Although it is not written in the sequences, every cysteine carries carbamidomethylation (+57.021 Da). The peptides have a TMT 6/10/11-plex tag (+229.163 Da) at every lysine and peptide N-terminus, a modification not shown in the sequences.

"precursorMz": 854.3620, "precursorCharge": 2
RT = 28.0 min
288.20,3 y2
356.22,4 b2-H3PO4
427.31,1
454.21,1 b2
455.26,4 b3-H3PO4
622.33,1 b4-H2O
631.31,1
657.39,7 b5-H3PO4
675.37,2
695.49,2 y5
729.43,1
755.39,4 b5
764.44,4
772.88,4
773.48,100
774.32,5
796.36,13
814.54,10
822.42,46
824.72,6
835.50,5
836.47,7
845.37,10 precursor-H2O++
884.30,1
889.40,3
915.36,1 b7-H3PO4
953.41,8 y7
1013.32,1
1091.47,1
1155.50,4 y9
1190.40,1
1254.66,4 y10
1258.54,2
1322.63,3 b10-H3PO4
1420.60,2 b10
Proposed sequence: GS(+79.97)VSDEEM(+15.99)MELR (prob. 60%) or GS(+79.97)VSDEEMM(+15.99)ELR (prob. 35%)
Localization is not certain.
Source protein: Plastin-2 (LCP1, P13796)
Protein positions: 4-15
Species: Homo sapiens

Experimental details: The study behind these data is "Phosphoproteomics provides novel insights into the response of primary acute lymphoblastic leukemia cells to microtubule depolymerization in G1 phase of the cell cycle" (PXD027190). Sample source (organism): Homo sapiens. The study asks which protein expression and phosphorylation changes follow microtubule depolymerization by vincristine in G1-phase primary acute lymphoblastic leukemia cells. Elutriated G1 cells were treated with vehicle or vincristine for 12 h, with or without palbociclib pretreatment to block death induction, in biological triplicate and measured by TMT-multiplexed phosphoproteomics and total proteomics. Sample conditions: strain: ALL-5 primary acute lymphoblastic leukemia cells; material: cells (G1 phase, elutriated); health: acute lymphoblastic leukemia; medium: Iscove's Modified Dulbecco's Medium with supplements; extract: phosphopeptide enriched (TiO2 and Fe-NTA). The digest was prepared with trypsin. Note that the instrument was Orbitrap Fusion Lumos. The fragment scans are low resolution (about ±0.5 m/z).